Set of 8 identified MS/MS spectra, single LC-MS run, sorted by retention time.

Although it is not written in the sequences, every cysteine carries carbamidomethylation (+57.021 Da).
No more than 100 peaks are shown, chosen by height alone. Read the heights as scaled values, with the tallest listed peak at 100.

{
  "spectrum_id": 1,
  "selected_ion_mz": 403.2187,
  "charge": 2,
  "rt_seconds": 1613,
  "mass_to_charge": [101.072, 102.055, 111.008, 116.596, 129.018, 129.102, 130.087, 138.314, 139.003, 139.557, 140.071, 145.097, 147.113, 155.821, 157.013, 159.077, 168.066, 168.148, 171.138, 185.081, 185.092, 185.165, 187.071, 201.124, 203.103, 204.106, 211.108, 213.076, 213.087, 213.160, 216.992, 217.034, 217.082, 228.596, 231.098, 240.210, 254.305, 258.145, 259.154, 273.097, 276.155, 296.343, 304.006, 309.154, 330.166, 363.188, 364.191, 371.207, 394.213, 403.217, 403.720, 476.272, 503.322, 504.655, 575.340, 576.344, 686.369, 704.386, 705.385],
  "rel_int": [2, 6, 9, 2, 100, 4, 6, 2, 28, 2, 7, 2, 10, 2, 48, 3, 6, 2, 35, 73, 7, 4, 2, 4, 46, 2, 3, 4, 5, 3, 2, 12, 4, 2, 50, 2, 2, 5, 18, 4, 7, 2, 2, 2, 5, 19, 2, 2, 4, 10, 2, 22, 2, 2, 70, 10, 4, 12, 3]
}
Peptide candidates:
* TEVLSEK, probability 99%
PTMs: none | Chemical formula: C34H60N8O14 | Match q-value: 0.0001 | Neutral mass: 804.423 Da
Ion assignments: y1 at 147.113; y2 at 276.155; y3 at 363.188; y4 at 476.272; y5 at 575.340; y6 at 704.386; b2 at 231.098; b3 at 330.166; y1-18 at 129.102; y1-17 at 130.087; y2-18 at 258.145; y6-18 at 686.369; b2-18 at 213.087; a2 at 203.103; prec-18(2+) at 394.213; prec(2+) at 403.217; immonium E at 102.055; a2 13C at 204.106; y3 13C at 364.191; prec(2+) 13C at 403.720; y5 13C at 576.344; y6 13C at 705.385

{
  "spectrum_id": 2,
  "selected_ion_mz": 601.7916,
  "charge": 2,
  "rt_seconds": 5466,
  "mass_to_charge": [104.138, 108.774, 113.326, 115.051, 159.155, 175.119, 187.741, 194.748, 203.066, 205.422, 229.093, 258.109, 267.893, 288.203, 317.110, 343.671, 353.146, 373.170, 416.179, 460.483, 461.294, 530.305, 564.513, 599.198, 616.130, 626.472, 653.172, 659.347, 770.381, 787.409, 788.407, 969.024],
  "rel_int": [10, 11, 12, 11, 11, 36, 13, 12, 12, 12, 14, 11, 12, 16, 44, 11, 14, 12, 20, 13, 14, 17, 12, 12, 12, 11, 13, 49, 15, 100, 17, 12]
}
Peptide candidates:
* SDNVQENQIR, probability 99%
PTMs: none | Chemical formula: C47H79N17O20 | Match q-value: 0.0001 | Neutral mass: 1201.569 Da
Ion assignments: y1 at 175.119; y2 at 288.203; y4 at 530.305; y5 at 659.347; y6 at 787.409; b2 at 203.066; b3 at 317.110; b4 at 416.179; y6-17 at 770.381; internal-QE at 258.109; y6 13C at 788.407

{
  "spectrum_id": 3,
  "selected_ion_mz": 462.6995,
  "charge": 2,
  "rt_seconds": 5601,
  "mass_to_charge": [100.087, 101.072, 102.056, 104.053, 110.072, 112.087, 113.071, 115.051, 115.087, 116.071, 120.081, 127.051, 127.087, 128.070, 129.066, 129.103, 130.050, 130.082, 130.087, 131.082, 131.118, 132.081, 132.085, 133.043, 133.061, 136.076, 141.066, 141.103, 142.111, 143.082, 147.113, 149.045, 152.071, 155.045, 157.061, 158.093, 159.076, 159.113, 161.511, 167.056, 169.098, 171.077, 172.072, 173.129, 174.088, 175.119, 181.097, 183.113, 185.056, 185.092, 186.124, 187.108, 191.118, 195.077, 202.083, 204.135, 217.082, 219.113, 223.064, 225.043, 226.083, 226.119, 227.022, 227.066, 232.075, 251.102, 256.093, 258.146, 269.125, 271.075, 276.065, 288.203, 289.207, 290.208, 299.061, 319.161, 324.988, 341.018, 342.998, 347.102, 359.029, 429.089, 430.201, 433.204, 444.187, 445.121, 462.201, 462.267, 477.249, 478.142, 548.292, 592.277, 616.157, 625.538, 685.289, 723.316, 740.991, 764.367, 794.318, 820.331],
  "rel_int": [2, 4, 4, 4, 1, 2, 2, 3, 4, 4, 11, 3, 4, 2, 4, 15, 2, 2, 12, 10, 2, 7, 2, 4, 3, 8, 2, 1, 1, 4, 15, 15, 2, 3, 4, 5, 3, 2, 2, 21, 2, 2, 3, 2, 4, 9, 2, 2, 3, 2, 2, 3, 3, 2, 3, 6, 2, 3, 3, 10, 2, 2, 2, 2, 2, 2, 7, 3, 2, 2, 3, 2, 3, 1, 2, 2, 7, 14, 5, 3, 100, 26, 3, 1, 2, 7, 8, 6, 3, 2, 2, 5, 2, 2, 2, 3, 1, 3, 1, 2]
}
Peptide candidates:
* NSMDCAVK, probability 90%
PTMs: only the fixed ones | Chemical formula: C35H61N11O14S2 | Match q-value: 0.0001 | Neutral mass: 923.384 Da
Ion assignments: y1 at 147.113; y4 at 477.249; y5 at 592.277; y6 at 723.316; b2 at 202.083; y1-18 at 129.103; y1-17 at 130.087; b2-17 at 185.056; a2 at 174.088; immonium M at 104.053; immonium C(cam) at 133.043

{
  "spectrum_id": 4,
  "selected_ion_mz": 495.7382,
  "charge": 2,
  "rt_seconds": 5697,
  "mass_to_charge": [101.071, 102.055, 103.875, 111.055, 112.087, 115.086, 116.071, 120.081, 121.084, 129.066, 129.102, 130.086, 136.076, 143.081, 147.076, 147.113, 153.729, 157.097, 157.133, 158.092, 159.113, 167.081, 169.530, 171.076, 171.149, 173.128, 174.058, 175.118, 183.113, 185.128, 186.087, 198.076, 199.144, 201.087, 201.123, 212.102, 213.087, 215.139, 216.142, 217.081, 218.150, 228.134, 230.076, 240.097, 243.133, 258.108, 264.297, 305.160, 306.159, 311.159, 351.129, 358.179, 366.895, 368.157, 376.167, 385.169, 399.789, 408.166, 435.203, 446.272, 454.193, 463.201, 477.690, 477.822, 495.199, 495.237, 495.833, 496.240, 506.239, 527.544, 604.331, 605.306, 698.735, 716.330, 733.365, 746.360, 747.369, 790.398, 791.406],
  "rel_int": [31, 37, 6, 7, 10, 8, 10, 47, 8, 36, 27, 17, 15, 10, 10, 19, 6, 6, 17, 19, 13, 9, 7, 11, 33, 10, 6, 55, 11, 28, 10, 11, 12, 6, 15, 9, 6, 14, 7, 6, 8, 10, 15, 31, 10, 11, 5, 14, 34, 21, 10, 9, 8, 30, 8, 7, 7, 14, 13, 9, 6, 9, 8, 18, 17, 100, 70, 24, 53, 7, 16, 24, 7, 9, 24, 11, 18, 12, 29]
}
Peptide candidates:
* EQQVAEMR, probability 99%
PTMs: none | Chemical formula: C39H67N13O15S | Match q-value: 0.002 | Neutral mass: 989.462 Da
Ion assignments: y1 at 175.118; y2 at 306.159; y3 at 435.203; y4 at 506.239; y5 at 605.306; y6 at 733.365; b2 at 258.108; y1-17 at 158.092; y6-18(2+) at 358.179; b2-18 at 240.097; b3-18 at 368.157; a1 at 102.055; immonium Q at 101.071; immonium R-17 at 112.087

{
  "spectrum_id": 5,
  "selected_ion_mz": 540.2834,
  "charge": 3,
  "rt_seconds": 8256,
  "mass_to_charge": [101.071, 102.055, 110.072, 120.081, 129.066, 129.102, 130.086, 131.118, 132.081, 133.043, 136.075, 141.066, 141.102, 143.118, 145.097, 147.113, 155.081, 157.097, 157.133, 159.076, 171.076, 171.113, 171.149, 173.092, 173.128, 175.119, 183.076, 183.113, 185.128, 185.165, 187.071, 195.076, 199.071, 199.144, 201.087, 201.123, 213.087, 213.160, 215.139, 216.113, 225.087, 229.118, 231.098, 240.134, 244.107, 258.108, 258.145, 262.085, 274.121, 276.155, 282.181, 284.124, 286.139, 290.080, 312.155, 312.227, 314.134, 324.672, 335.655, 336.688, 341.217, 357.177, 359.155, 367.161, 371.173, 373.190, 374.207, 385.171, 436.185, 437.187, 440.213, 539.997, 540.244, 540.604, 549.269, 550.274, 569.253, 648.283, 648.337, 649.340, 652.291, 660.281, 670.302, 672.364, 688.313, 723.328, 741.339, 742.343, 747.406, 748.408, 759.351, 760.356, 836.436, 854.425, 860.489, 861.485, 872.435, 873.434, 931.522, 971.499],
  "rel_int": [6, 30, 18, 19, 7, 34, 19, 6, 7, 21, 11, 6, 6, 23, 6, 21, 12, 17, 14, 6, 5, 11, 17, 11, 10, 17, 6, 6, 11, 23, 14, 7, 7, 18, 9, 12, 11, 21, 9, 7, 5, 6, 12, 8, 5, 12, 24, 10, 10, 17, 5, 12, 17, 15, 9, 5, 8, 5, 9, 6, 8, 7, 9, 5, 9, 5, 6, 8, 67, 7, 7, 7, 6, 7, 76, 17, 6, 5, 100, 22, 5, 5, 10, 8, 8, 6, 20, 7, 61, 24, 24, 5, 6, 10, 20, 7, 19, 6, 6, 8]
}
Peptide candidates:
* VGEATETALVVLCEK, probability 99%
PTMs: only the fixed ones | Chemical formula: C69H119N17O25S | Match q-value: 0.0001 | Neutral mass: 1617.828 Da
Ion assignments: y1 at 147.113; y2 at 276.155; y3 at 436.185; y4 at 549.269; y5 at 648.337; y5(2+) at 324.672; y6 at 747.406; y6(2+) at 374.207; y7 at 860.489; y8 at 931.522; b2 at 157.097; b3 at 286.139; b4 at 357.177; b7 at 688.313; b8 at 759.351; b9 at 872.435; b10 at 971.499; y1-17 at 130.086; b5-18 at 440.213; b6-18 at 569.253; b7-18 at 670.302; b8-18 at 741.339; b9-18 at 854.425; a2 at 129.102; a3 at 258.145; internal-AT-28 at 145.097; internal-AT-18 at 155.081; internal-AL-28 at 157.133; internal-GE-28 at 159.076; internal-VV-28 at 171.149; internal-AT at 173.092; internal-EA-18 at 183.076; internal-AL at 185.128; internal-LV-28 at 185.165; internal-GE at 187.071; internal-VV at 199.144; internal-EA at 201.087; internal-TE-18 at 213.087; internal-LV at 213.160; internal-TE at 231.098; internal-GEA at 258.108; internal-CE-28 at 262.085; internal-LC at 274.121; internal-CE at 290.080; internal-LVV at 312.227; internal-GEAT at 359.155; internal-VLC at 373.190; immonium E at 102.055; immonium C(cam) at 133.043; y3 13C at 437.187; y4 13C at 550.274; y5 13C at 649.340; b8-18 13C at 742.343; y6 13C at 748.408; b8 13C at 760.356; y7 13C at 861.485; b9 13C at 873.434

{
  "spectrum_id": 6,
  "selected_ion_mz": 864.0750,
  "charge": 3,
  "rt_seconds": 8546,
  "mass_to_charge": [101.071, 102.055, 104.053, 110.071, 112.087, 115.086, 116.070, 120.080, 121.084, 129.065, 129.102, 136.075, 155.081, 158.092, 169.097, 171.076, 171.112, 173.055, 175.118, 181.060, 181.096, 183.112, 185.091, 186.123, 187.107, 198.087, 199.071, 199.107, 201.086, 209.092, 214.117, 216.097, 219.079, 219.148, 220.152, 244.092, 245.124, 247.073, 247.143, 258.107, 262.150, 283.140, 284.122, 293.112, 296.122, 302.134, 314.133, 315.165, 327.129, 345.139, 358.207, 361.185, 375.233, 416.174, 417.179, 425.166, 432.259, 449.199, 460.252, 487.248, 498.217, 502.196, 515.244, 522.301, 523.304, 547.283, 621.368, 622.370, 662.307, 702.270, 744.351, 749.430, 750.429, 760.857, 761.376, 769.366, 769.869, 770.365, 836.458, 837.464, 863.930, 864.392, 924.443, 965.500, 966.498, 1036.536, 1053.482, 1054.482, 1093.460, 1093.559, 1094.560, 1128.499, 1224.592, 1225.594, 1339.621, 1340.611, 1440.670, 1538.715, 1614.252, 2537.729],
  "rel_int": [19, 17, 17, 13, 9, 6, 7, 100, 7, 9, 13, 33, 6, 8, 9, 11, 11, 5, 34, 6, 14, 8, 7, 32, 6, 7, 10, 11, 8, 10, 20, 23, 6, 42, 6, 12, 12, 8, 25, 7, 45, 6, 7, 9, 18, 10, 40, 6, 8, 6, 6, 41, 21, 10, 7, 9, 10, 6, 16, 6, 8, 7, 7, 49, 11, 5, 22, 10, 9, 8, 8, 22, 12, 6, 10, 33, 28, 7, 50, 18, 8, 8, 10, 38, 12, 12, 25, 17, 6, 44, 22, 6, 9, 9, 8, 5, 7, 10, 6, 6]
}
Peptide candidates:
* FVNVSDVYEPTDMGAESQVFISR, probability 99%
PTMs: none | Chemical formula: C114H172N28O39S | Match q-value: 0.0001 | Neutral mass: 2589.203 Da
Ion assignments: y1 at 175.118; y2 at 262.150; y3 at 375.233; y4 at 522.301; y5 at 621.368; y6 at 749.430; y7 at 836.458; y8 at 965.500; y9 at 1036.536; y10 at 1093.559; y11 at 1224.592; y12 at 1339.621; y13 at 1440.670; y14(2+) at 769.366; b2 at 247.143; b3 at 361.185; b4 at 460.252; b5 at 547.283; b6 at 662.307; b7 at 761.376; b8 at 924.443; b9 at 1053.482; y1-17 at 158.092; y2-17 at 245.124; y3-17 at 358.207; y14-17(2+) at 760.857; b7-17 at 744.351; a2 at 219.148; a4 at 432.259; internal-GA at 129.065; internal-VS-18 at 169.097; internal-PT-28 at 171.112; internal-PT-18 at 181.096; internal-VN-28 at 186.123; internal-VS at 187.107; internal-SQ-18 at 198.087; internal-PT at 199.107; internal-AE at 201.086; internal-VN at 214.117; internal-SQ at 216.097; internal-DM-28 at 219.079; internal-DM at 247.073; internal-GAE at 258.107; internal-VSD-18 at 284.122; internal-YE at 293.112; internal-PTD-18 at 296.122; internal-VSD at 302.134; internal-PTD at 314.133; internal-SQV at 315.165; internal-ESQ-18 at 327.129; internal-ESQ at 345.139; internal-NVSD at 416.174; internal-PTDMG at 502.196; immonium Q at 101.071; immonium E at 102.055; immonium M at 104.053; immonium R-17 at 112.087; immonium F at 120.080; immonium Y at 136.075; immonium F 13C at 121.084; a2 13C at 220.152; y4 13C at 523.304; y5 13C at 622.370; y6 13C at 750.429; y14(2+) 13C at 769.869; y14(2+) 13C2 at 770.365; y7 13C at 837.464; y8 13C at 966.498; b9 13C at 1054.482; y10 13C at 1094.560; y11 13C at 1225.594

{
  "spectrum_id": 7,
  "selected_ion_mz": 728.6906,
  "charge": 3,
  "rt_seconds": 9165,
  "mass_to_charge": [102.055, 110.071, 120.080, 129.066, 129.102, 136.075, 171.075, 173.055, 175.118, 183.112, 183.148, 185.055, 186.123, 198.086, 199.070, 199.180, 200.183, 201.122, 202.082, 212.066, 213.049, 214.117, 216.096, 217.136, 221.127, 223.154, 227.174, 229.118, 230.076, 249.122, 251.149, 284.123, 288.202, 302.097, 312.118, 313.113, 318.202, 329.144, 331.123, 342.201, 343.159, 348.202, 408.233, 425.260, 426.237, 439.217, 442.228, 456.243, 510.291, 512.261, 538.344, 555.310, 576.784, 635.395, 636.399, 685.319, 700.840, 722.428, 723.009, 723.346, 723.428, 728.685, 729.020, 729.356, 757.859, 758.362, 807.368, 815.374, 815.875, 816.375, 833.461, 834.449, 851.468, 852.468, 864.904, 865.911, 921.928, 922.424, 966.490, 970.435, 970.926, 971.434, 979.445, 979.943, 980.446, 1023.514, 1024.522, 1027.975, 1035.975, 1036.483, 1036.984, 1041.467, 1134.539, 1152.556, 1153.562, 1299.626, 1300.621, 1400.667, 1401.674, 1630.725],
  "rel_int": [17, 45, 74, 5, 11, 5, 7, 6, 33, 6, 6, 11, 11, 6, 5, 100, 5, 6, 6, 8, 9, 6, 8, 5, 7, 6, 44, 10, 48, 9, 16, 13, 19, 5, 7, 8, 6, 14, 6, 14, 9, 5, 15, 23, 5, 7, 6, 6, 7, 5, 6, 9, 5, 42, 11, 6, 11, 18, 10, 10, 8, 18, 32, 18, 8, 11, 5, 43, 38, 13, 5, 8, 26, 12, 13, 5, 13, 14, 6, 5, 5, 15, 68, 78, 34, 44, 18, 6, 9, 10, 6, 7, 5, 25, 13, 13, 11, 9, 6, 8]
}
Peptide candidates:
* LLDNVDNTFEGDESPLHLR, probability 99%
PTMs: none | Chemical formula: C94H146N26O34 | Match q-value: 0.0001 | Neutral mass: 2183.050 Da
Ion assignments: y1 at 175.118; y2 at 288.202; y3 at 425.260; y4 at 538.344; y5 at 635.395; y5(2+) at 318.202; y6 at 722.428; y7 at 851.468; y7(2+) at 426.237; y8 at 966.490; y9 at 1023.514; y9(2+) at 512.261; y10 at 1152.556; y10(2+) at 576.784; y11 at 1299.626; y12 at 1400.667; y12(2+) at 700.840; y13(2+) at 757.859; y14(2+) at 815.374; y15(2+) at 864.904; y16(2+) at 921.928; y17(2+) at 979.445; y18(2+) at 1035.975; b2 at 227.174; b3 at 342.201; b4 at 456.243; b5 at 555.310; y3-17 at 408.233; y7-18 at 833.461; y7-17 at 834.449; y10-18 at 1134.539; y17-18(2+) at 970.435; b4-17 at 439.217; a2 at 199.180; prec-17(3+) at 723.009; prec(3+) at 728.685; internal-GD at 173.055; internal-NV-28 at 186.123; internal-NT-18 at 198.086; internal-LD-28 at 201.122; internal-DN-28 at 202.082; internal-NV at 214.117; internal-NT at 216.096; internal-TF-28 at 221.127; internal-LH-28 at 223.154; internal-LD at 229.118; internal-DN at 230.076; internal-TF at 249.122; internal-LH at 251.149; internal-EGD at 302.097; internal-DNT-18 at 313.113; internal-DNV at 329.144; internal-DNT at 331.123; internal-LDN at 343.159; internal-PLH at 348.202; internal-LDNV at 442.228; immonium E at 102.055; immonium H at 110.071; immonium F at 120.080; a2 13C at 200.183; y5 13C at 636.399; prec-17(3+) 13C at 723.346; y6 13C at 723.428; prec(3+) 13C at 729.020; prec(3+) 13C2 at 729.356; y13(2+) 13C at 758.362; y14(2+) 13C at 815.875; y14(2+) 13C2 at 816.375; y7 13C at 852.468; y16(2+) 13C at 922.424; y17(2+) 13C at 979.943; y17(2+) 13C2 at 980.446; y9 13C at 1024.522; y18(2+) 13C at 1036.483; y18(2+) 13C2 at 1036.984; y10 13C at 1153.562; y11 13C at 1300.621; y12 13C at 1401.674

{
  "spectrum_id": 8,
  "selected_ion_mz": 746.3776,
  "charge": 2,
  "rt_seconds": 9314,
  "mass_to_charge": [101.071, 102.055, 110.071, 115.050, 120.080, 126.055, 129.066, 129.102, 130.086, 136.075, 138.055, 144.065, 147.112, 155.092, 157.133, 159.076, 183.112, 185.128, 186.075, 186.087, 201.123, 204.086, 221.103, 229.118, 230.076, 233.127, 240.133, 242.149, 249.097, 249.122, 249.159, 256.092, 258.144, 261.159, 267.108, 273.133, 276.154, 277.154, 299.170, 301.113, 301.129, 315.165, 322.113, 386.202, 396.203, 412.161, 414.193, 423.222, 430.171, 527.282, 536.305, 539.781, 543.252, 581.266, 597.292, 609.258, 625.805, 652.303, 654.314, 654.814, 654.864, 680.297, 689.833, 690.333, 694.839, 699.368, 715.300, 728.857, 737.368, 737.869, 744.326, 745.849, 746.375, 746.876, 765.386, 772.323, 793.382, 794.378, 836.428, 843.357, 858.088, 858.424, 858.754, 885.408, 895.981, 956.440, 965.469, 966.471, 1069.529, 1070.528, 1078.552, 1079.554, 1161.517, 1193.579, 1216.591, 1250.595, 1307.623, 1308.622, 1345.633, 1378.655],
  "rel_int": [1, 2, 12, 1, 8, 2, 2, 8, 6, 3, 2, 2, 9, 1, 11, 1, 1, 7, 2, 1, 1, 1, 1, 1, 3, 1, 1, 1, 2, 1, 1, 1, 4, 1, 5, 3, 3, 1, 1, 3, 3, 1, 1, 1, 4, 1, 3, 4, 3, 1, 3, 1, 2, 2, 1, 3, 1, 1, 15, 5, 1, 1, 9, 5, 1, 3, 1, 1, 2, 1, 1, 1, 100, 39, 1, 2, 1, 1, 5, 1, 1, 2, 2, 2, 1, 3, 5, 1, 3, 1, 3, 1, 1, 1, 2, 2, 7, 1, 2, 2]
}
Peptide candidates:
* LAGGDIEHYLFEK, probability 99%
PTMs: none | Chemical formula: C69H102N16O21 | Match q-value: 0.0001 | Neutral mass: 1490.741 Da
Ion assignments: y1 at 147.112; y2 at 276.154; y3 at 423.222; y4 at 536.305; y5 at 699.368; y6 at 836.428; y7 at 965.469; y8 at 1078.552; y8(2+) at 539.781; y9 at 1193.579; y9(2+) at 597.292; y10 at 1250.595; y10(2+) at 625.805; y11 at 1307.623; y11(2+) at 654.314; y12 at 1378.655; y12(2+) at 689.833; b2 at 185.128; b3 at 242.149; b4 at 299.170; b5 at 414.193; b6 at 527.282; b8 at 793.382; b9 at 956.440; b10 at 1069.529; b11 at 1216.591; b12 at 1345.633; y1-18 at 129.102; y1-17 at 130.086; y2-18 at 258.144; a2 at 157.133; a5 at 386.202; a8 at 765.386; prec-18(2+) at 737.368; prec(2+) at 746.375; internal-AG-28 at 101.071; internal-GG at 115.050; internal-AG at 129.066; internal-AGG at 186.087; internal-DI-28 at 201.123; internal-DI at 229.118; internal-GGD at 230.076; internal-EH-18 at 249.097; internal-YL-28 at 249.159; internal-LF at 261.159; internal-EH at 267.108; internal-HY-28 at 273.133; internal-YL at 277.154; internal-AGGD at 301.113; internal-HY at 301.129; internal-EHY-18 at 412.161; internal-EHY at 430.171; internal-IEHY at 543.252; immonium E at 102.055; immonium H at 110.071; immonium F at 120.080; immonium Y at 136.075; y11(2+) 13C at 654.814; y12(2+) 13C at 690.333; prec-18(2+) 13C at 737.869; prec(2+) 13C at 746.876; y7 13C at 966.471; b10 13C at 1070.528; y8 13C at 1079.554; y11 13C at 1308.622

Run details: The analysed material came from Brugia malayi. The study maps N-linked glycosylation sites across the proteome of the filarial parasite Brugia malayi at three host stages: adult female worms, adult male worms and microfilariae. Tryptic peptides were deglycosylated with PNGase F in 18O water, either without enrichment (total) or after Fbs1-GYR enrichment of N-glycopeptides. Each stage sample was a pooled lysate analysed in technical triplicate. The peptides result from digestion with trypsin. Recorded on Q Exactive.